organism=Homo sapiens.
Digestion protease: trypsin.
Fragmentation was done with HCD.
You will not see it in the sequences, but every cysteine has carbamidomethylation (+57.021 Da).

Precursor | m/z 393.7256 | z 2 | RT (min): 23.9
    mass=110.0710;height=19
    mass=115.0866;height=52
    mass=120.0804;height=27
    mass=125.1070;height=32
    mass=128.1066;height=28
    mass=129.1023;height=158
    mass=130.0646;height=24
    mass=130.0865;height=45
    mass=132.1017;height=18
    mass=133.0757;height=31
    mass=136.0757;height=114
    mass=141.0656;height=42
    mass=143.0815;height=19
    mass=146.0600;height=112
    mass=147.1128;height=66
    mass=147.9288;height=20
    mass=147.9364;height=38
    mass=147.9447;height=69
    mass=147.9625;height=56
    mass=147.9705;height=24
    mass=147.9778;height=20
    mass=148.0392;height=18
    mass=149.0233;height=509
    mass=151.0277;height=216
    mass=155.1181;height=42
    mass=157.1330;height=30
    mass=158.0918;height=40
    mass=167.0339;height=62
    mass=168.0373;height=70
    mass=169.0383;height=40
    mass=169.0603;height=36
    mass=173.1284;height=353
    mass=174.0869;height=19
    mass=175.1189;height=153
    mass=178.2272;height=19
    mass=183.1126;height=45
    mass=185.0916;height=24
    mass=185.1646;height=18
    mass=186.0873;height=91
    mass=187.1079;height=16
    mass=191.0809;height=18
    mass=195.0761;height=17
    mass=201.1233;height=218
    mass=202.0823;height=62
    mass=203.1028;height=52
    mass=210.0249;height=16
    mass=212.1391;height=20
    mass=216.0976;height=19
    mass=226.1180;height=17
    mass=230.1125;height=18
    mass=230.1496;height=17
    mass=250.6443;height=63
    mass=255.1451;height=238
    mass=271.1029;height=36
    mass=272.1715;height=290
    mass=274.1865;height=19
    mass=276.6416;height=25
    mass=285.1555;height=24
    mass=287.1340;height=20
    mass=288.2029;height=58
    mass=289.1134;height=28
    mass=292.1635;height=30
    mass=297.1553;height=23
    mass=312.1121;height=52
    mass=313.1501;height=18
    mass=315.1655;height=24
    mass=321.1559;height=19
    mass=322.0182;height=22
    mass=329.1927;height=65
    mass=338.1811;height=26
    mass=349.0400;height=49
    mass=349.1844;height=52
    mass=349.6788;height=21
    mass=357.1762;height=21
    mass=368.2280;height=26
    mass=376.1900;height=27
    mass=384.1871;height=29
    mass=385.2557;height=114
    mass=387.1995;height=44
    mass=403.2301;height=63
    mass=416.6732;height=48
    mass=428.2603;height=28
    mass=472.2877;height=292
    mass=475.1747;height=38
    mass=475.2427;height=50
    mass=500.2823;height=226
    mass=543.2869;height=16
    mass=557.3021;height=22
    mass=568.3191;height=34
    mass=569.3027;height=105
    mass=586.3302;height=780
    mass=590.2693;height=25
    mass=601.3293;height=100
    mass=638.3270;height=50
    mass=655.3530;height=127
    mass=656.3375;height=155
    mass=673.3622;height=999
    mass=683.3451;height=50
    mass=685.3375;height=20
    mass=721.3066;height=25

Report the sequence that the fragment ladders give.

The precursor ion (m/z 393.7256, charge 2+) has a neutral mass of 785.437 Da.

The y series is read from the C-terminus and starts from water plus a proton (19.018):
y1 175.1189: +156.1011 = R
y2 288.2029: +113.0840 = L/I
y3 385.2557: +97.0528 = P
y4 472.2877: +87.0320 = S
y5 586.3302: +114.0425 = N
y6 673.3622: +87.0320 = S
Difference between MH+ and the last y ion: 113.08 = L/I

In the b series, reading runs from the N-terminus and begins at a proton (1.007):
b2 201.1233: +200.1160 = a mass that would fit L/I + S, or T + V
b3 315.1655: +114.0422 = N

The assignment is LSNSPLR, and calculation gives its mass as 785.440 Da. These steps cannot tell L from I.

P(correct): 99%
Annotation: [(158.0918, "y1-NH3"), (173.1284, "a2"), (174.0869, "internal SN-CO"), (175.1189, "y1"), (183.1126, "b2-H2O"), (185.0916, "internal SP"), (201.1233, "b2"), (202.0823, "internal SN"), (271.1029, "internal SNS-H2O"), (285.1555, "y5-NH3 2+"), (288.2029, "y2"), (289.1134, "internal SNS"), (297.1553, "b3-H2O"), (315.1655, "b3"), (368.2280, "y3-NH3"), (384.1871, "b4-H2O"), (385.2557, "y3"), (472.2877, "y4"), (568.3191, "y5-H2O"), (569.3027, "y5-NH3"), (586.3302, "y5"), (655.3530, "y6-H2O"), (656.3375, "y6-NH3"), (673.3622, "y6")]